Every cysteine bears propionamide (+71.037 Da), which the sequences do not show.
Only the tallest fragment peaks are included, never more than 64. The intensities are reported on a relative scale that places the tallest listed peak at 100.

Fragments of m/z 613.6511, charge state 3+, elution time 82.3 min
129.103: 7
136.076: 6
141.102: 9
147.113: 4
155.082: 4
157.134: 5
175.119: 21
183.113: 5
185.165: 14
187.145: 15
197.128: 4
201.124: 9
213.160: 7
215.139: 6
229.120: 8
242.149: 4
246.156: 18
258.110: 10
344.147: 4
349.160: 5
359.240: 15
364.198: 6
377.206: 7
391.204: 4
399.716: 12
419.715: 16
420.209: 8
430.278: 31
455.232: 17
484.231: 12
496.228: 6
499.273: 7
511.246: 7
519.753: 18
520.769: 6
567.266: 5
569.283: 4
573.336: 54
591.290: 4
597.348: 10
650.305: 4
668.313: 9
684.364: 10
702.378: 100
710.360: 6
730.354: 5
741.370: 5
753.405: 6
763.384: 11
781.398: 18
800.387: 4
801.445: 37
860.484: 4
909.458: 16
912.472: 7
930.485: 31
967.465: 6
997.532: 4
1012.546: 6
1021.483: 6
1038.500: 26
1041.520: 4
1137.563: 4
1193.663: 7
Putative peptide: APGGHFTLQEVEE(me)ALAR, 90%
Formula: C81H127N23O26 | Precursor error: -0.4 ppm | Protein: Alanine--glyoxylate aminotransferase (AGXT, A7MBF1)
Fragment ions: 141.10 a2, 155.08 int(PG), 175.12 y1, 187.15 int(TL-28), 197.13 int(TL-18), 201.12 int(EV-28), 215.14 int(TL), 229.12 int(EV), 242.15 int(LQ), 246.16 y2, 258.11 int(QE), 344.15 int(EE(me)A), 349.16 int(PGGH), 359.24 y3, 391.20 b8^2, 430.28 y4, 455.23 b9^2, 496.23 int(PGGHF), 519.75 b10^2, 520.77 y9-18^2, 567.27 b6, 569.28 b11^2, 573.34 y5, 650.31 b7-18, 668.31 b7, 684.36 y6-18, 702.38 y6, 753.41 a8, 763.38 b8-18, 781.40 b8, 801.45 y7, 909.46 b9, 912.47 y8-18, 930.49 y8, 1038.50 b10, 1041.52 y9-17, 1137.56 b11

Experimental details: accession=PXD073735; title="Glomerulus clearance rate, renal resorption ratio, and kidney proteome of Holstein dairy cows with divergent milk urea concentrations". The analysed material came from Bos taurus. Conditions of this sample: strain: German Holstein; material: kidney cortex and medulla; medium: total mixed ration, 15% crude protein. Protein digestion was performed with trypsin. Mass spectrometer used: Q Exactive HF.